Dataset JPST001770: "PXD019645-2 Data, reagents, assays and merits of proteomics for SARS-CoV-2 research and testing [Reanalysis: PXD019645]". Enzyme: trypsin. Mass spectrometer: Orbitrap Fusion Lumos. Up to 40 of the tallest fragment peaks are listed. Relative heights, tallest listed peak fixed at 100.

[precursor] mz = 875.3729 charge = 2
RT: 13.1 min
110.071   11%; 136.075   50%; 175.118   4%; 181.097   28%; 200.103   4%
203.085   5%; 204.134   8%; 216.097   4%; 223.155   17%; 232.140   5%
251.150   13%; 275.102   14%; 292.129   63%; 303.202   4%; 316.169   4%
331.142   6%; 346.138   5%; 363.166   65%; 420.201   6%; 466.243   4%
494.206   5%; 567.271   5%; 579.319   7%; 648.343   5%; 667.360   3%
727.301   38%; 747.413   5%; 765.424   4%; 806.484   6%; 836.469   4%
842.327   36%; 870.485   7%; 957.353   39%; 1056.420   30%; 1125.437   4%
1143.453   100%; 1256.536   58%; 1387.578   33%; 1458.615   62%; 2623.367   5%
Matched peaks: 136.075 immonium Y, 175.118 y1, 200.103 internal QA, 203.085 internal AM, 232.140 y2, 275.102 b2-NH3, 292.129 b2, 316.169 internal AML, 331.142 internal QAM, 346.138 b3-NH3, 363.166 b3, 420.201 y4, 494.206 b4, 567.271 y5, 727.301 y6, 842.327 y7, 957.353 y8, 1056.420 y9, 1125.437 y10-H2O, 1143.453 y10, 1256.536 y11, 1458.615 y13
Putative peptide: YQAMLSVDDC(cam)FGMGR (99%)
Theoretical neutral mass: 1748.7320 Da
Precursor mass error: -0.5 ppm
Explained intensity: 78%
Bonds covered: 12 of 14
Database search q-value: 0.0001
Order not shown by the fragments: Y1-Q2, G12-M13